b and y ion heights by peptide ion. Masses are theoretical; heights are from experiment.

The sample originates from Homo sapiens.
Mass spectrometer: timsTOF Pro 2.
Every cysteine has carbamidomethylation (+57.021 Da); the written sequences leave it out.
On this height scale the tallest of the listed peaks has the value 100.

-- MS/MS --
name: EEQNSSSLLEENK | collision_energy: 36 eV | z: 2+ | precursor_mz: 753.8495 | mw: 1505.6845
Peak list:
  519.241/73 "y4"
  588.226/23 "b5"
  632.325/32 "y5"
  832.441/100 "y7"
  919.473/55 "y8"

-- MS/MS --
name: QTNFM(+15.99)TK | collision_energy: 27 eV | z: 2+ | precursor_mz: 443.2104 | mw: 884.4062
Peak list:
  230.114/46 "b2"
  248.160/71 "y2"
  395.196/100 "y3"
  491.225/28 "b4"
  542.264/45 "y4"
  656.307/47 "y5"
  739.308/26 "b6"
  757.355/54 "y6"

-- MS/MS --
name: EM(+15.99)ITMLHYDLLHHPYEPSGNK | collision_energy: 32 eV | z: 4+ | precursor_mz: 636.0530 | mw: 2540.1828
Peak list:
  277.085/57 "b2"
  390.169/44 "b3"
  405.209/23 "y4"
  446.214/59 "y8(2+)"
  502.262/78 "y5"
  514.743/100 "y9(2+)"
  583.273/57 "y10(2+)"
  622.258/39 "b5"
  631.305/51 "y6"
  632.291/43 "b10(2+)"
  639.815/42 "y11(2+)"
  696.357/54 "y12(2+)"
  753.870/55 "y13(2+)"
  757.363/38 "b12(2+)"
  794.368/50 "y7"
  835.402/29 "y14(2+)"
  874.418/10 "b14(2+)"
  891.421/68 "y8"
  903.932/94 "y15(2+)"
  960.474/10 "y16(2+)"
  1028.480/10 "y9"

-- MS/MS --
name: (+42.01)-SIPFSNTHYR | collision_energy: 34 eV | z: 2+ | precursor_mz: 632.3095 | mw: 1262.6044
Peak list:
  338.182/71 "y2"
  340.187/50 "b3"
  475.241/79 "y3"
  576.289/88 "y4"
  777.364/100 "y6"
  924.432/52 "y7"
  1021.485/60 "y8"